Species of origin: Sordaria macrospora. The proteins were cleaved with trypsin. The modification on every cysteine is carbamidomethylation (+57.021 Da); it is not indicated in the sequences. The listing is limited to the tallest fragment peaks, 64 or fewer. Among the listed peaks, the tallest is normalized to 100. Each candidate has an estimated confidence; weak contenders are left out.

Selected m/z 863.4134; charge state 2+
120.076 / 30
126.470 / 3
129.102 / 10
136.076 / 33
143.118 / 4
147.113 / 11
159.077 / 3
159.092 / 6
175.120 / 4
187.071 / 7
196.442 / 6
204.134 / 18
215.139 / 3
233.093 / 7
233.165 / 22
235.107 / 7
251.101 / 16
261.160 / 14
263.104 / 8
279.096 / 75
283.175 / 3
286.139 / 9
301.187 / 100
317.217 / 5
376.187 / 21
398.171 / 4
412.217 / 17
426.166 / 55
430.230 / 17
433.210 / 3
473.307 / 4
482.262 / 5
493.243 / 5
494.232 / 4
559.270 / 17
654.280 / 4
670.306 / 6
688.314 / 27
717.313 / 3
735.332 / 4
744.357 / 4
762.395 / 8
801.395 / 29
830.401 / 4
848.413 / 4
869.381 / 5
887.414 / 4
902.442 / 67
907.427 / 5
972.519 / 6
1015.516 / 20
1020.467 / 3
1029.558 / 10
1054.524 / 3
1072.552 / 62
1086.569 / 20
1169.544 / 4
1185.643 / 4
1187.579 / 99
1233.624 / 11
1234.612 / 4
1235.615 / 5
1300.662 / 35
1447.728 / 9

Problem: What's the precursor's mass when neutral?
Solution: It comes to 1724.812 Da, via (m/z − 1.00728) × 2.

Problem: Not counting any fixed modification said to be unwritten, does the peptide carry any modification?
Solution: None.

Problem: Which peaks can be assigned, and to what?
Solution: 147.11: y1, 204.13: y2, 301.19: y3, 430.23: y4, 559.27: y5, 688.31: y6, 801.40: y7, 902.44: y8, 1072.55: y10, 1187.58: y11, 1300.66: y12, 1447.73: y13, 279.10: b2, 426.17: b3, 654.28: b5, 129.10: y1-H2O, 283.18: y3-H2O, 412.22: y4-H2O, 670.31: y6-H2O, 907.43: b8-H2O, 251.10: a2, 398.17: a3, 215.14: internal-LT, 233.17: internal-FL-CO, 235.11: internal-DF-CO, 261.16: internal-FL, 263.10: internal-DF, 286.14: internal-LDG, 376.19: internal-DFL, 433.21: internal-FLDG, 136.08: imm(Y)

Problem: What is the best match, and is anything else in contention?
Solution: YDFLDGLTIEEEPGK, 99%
Apparently also in the isolation window: QFTETGAIGQIGEAVGGPLSSDGVIGK (3+, m/z 863.44): 317.22: y3, 473.31: y5, 735.33: b7, 762.40: y8, 848.41: b8, 1029.56: y11, 1185.64: y13